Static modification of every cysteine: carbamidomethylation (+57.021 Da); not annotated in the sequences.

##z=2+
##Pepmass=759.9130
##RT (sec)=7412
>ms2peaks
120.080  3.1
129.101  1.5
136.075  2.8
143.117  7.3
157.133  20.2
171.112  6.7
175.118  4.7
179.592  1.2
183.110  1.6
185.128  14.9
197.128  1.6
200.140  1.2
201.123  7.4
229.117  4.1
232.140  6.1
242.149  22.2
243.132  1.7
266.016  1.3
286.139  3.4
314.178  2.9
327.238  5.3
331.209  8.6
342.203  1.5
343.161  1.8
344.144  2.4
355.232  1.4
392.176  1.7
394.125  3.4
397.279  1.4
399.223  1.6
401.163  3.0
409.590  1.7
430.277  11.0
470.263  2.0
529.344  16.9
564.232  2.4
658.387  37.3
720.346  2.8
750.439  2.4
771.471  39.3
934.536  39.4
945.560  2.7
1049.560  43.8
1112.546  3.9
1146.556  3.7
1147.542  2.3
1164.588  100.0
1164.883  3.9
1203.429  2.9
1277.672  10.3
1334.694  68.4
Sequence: ALGLDDYIEVVVGR
Probability correct: 0.99
Competing matches: none
Precursor mass error: +1.6 ppm; Share of listed intensity explained: 91%
Annotation: 175.118 y1, 232.140 y2, 331.209 y3, 430.277 y4, 529.344 y5, 658.387 y6, 771.471 y7, 934.536 y8, 1049.560 y9, 1164.588 y10, 1277.672 y11, 1334.694 y12, 185.128 b2, 242.149 b3, 355.232 b4, 470.263 b5, 157.133 a2, 327.238 a4, 143.117 int(LG-CO), 171.112 int(LG), 201.123 int(LD-CO), 229.117 int(LD), 243.132 int(IE), 286.139 int(GLD), 342.203 int(IEV), 344.144 int(LDD), 394.125 int(DDY), 399.223 int(LGLD), 401.163 int(GLDD), 136.075 imm Y

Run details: The sample under study is from Staphylococcus aureus. Protease for the digest: trypsin. Acquisition was done on Orbitrap Fusion Lumos.